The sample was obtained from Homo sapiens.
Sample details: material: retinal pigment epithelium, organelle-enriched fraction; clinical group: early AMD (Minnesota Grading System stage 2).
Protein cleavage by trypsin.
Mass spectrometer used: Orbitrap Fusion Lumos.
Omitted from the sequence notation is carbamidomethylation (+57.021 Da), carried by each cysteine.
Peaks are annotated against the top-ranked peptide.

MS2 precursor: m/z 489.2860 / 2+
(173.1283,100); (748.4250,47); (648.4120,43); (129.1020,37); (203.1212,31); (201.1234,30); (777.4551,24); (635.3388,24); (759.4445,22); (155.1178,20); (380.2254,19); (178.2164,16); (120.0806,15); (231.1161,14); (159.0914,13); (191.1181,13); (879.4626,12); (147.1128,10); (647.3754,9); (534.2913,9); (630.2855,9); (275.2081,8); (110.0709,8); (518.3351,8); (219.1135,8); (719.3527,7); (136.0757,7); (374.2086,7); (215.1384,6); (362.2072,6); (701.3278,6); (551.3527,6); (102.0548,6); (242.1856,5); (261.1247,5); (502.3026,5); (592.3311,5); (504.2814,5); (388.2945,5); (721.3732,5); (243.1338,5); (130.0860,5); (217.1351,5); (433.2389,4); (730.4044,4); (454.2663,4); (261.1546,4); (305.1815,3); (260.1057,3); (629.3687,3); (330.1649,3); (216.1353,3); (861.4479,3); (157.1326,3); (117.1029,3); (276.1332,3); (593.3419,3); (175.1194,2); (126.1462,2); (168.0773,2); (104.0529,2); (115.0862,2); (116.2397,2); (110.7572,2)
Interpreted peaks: 102.0548 E immonium, 129.1020 y1-H2O+, 130.0860 y1-NH3+, 136.0757 Y immonium, 147.1128 y1+, 173.1283 a2+, 201.1234 b2+, 275.2081 y2+, 330.1649 b3+, 374.2086 int. PYL, 380.2254 y6-H2O++, 388.2945 y3+, 502.3026 int. PYLK, 551.3527 y4+, 648.4120 y5+, 759.4445 y6-H2O+, 777.4551 y6+
Top hit: SIEPYLKK (confidence 0.99)
Monoisotopic mass: 976.5593 Da; Precursor error: -1.9 ppm; Matched intensity: 47%; Cleavages seen: 6 of 7; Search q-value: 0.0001; Species: Homo sapiens; Observed mass: 976.557 Da; Residues the ladder does not order: S1-I2
Probable co-eluting peptide: VMLTTAGGTK (2+, m/z 489.77): 231.1161 b2+, 305.1815 y3+, 433.2389 y5+, 534.2913 y6+, 635.3388 y7+, 748.4250 y8+, 879.4626 y9+